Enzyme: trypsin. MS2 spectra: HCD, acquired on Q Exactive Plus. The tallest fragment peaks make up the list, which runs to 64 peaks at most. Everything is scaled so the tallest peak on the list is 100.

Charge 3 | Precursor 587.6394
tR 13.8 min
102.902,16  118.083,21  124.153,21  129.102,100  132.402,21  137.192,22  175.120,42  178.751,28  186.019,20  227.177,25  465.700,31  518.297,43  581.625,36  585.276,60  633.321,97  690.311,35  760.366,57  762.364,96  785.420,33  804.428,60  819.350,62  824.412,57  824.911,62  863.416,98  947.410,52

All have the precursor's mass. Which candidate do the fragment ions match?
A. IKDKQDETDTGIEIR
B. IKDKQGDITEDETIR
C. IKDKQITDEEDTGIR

Answer: B

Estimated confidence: 99%
Annotated peaks:
  175.120 y1
  518.297 y4
  633.321 y5
  760.366 y13++
  762.364 y6
  785.420 b7
  824.412 y14++
  824.911 y14++ isotope
  863.416 y7